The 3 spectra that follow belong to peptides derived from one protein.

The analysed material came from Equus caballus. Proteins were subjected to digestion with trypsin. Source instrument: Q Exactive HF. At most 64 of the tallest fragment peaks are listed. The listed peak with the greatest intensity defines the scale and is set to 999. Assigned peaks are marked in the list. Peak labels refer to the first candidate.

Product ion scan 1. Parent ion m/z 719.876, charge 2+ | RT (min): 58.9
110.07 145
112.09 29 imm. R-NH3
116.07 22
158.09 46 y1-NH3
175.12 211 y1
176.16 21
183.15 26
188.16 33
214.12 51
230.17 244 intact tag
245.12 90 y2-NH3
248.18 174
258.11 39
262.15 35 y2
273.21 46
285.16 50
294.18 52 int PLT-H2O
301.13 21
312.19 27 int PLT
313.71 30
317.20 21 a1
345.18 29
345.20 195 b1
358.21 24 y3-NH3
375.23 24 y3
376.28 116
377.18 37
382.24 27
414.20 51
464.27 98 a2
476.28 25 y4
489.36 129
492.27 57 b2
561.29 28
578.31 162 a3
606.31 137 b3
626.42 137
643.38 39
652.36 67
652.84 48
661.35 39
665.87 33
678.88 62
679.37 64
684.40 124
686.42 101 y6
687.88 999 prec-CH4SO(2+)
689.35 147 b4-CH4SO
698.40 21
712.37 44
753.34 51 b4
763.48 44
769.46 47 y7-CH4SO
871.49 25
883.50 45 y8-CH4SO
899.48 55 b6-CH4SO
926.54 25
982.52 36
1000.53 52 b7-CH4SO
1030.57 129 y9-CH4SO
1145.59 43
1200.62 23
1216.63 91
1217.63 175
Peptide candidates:
* (+229.16)-DFNM(+15.99)PLTISR [almost certain]

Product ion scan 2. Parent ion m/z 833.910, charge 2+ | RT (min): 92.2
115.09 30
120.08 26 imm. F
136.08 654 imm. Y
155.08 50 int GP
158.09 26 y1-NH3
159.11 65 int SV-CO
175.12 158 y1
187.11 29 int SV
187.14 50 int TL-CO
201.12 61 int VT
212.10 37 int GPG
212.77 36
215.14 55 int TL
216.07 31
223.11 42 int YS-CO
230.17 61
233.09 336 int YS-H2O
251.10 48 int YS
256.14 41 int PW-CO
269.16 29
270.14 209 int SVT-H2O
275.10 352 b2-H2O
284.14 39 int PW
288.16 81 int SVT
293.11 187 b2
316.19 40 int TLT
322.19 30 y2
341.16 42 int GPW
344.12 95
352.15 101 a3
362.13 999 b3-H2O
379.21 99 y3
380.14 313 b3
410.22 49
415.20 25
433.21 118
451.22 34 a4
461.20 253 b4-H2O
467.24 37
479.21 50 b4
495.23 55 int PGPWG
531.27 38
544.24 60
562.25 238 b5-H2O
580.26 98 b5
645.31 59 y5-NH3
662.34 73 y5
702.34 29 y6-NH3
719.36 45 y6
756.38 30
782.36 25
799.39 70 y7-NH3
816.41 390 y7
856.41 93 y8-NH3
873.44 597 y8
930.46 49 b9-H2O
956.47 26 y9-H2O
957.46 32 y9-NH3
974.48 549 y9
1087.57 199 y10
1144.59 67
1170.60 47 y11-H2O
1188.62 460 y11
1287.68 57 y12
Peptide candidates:
* (+42.01)-SYSVTLTGPGPWGFR [almost certain]

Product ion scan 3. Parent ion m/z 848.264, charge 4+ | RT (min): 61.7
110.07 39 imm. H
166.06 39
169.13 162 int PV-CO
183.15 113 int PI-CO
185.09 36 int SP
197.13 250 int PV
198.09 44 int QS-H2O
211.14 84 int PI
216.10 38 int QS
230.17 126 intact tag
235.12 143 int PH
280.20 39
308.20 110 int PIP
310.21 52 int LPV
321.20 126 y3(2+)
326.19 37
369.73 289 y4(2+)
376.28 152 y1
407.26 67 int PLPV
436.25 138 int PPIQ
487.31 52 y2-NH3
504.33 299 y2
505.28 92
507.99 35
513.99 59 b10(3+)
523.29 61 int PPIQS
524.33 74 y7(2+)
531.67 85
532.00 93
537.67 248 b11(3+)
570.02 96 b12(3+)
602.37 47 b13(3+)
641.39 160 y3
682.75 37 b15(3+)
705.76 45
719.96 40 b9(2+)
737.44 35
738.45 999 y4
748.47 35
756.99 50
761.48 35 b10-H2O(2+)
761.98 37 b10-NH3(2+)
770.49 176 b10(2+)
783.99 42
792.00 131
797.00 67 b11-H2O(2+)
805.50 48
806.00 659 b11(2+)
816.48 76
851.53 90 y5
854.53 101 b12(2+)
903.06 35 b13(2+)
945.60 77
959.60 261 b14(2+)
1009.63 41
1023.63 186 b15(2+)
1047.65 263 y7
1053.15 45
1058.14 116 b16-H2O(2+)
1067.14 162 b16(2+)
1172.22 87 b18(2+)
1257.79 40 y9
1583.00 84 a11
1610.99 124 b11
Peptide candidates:
* (+229.16)-SK(+229.16)RPIPISTTAPPIQSPLPVIPHQK(+229.16) [almost certain]

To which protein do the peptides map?
LIM domain binding 3 (LDB3, A0A5F5Q0G6).

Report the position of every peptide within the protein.
SYSVTLTGPGPWGFR (2-16), DFNMPLTISR (22-31), SKRPIPISTTAPPIQSPLPVIPHQK (83-107).

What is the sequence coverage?
Of the 708 residues in the protein, the peptides cover 50, or 7%.